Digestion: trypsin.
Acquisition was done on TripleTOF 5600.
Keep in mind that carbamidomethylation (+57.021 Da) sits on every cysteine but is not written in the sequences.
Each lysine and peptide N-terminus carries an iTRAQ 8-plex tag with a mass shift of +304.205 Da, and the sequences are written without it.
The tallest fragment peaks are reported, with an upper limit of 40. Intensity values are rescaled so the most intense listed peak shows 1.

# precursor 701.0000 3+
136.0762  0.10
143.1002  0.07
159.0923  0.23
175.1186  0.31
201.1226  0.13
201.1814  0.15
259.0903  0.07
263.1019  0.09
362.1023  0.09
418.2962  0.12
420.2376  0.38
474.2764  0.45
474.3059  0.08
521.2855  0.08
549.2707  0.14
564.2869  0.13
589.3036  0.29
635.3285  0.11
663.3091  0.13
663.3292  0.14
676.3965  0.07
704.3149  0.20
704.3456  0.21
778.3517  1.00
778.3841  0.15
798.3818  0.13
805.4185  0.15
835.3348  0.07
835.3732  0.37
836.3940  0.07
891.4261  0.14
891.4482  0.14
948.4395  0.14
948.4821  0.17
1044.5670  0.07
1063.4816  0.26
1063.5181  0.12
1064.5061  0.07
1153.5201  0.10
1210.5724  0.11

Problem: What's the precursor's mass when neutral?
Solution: The m/z less the proton mass (1.00728), all multiplied by 3, is 2099.978 Da.

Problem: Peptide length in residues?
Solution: The peptide is 14 residues long.

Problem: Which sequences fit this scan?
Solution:
#1 DENDLFDIMDDWLR (0.99)

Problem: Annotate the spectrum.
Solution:
| m/z | ion |
|---|---|
| 159.09 | imm. W |
| 175.12 | y1 |
| 263.10 | internal-FD |
| 362.10 | internal-MDD |
| 420.24 | b1 |
| 474.28 | y3 |
| 521.29 | a2 |
| 589.30 | y4 |
| 635.33 | a3 |
| 663.33 | b3 |
| 704.35 | y5 |
| 778.35 | b4 |
| 835.37 | y6 |
| 891.43 | b5 |
| 1063.48 | y8 |
| 1153.52 | b7 |
| 1210.57 | y9 |

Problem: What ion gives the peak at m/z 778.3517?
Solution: The m/z 778.3517 peak is b4, meaning the first 4 residues (DEND), charge 1+.

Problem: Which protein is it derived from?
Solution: Photosystem II D2 protein (DS421_19g655850, A0A6B9V8M8), residues 11 to 24 (not unique: other genes encoding it, 3).